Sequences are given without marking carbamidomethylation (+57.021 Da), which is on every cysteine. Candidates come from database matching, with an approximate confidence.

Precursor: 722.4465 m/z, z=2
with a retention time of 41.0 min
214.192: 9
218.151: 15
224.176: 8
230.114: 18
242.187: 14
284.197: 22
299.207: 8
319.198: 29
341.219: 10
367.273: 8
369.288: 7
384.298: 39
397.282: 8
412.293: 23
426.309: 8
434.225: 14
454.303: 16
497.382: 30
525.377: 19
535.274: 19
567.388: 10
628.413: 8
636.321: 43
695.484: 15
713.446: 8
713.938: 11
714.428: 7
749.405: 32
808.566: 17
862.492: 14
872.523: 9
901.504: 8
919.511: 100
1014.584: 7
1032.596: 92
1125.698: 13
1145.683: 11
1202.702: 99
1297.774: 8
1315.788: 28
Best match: KIGIIGLITTDTAK
Confidence: confident
Elemental formula: C65H118N16O20
Intensity explained: 89%
Bond coverage: 13 of 13
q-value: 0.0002
Marked peaks: 218.151 (y2); 319.198 (y3); 434.225 (y4); 535.274 (y5); 636.321 (y6); 749.405 (y7); 862.492 (y8); 919.511 (y9); 1032.596 (y10); 1145.683 (y11); 1202.702 (y12); 1315.788 (y13); 242.187 (b2); 299.207 (b3); 412.293 (b4); 525.377 (b5); 695.484 (b7); 808.566 (b8); 1125.698 (b11); 1297.774 (b13); 901.504 (y9-H2O); 1014.584 (y10-H2O); 224.176 (b2-H2O); 214.192 (a2); 384.298 (a4); 497.382 (a5); 713.938 (prec-NH3^2); 284.197 (internal IGI); 341.219 (internal GIIG); 397.282 (internal IGII)

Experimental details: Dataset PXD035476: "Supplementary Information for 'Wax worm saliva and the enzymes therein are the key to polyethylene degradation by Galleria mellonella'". The sample was prepared from Galleria mellonella. The sample: material: saliva; time: larva; medium: beeswax. Digestion: trypsin. Instrument = Q Exactive HF.